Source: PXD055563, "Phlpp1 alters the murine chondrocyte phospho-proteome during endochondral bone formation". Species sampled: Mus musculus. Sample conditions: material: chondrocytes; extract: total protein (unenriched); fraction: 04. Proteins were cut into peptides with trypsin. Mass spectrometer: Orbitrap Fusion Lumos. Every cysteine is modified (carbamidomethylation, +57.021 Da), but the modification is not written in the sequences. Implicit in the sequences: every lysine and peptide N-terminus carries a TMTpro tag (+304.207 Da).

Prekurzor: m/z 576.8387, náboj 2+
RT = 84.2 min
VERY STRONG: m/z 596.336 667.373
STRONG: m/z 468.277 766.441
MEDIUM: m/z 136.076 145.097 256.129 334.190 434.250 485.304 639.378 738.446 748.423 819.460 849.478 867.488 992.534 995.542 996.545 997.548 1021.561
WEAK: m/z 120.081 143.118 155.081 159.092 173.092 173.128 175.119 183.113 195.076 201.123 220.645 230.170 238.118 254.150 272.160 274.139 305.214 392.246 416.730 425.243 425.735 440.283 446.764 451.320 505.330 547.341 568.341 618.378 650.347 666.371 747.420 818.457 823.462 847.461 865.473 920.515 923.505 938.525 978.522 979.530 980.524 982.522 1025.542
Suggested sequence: SLWSSLR (strong)
Calculated mass: 1151.6623 Da | Precursor error: +0.4 ppm | Matched intensity: 3% | Bonds covered: 4 of 6 | Organism: Mus musculus | Observed mass: 1151.663 Da
Peak labels: 159.09 (Imm-W), 175.12 (y1), 305.21 (intact tag), 392.25 (b1), 505.33 (b2), 847.46 (b5-H2O), 865.47 (b5)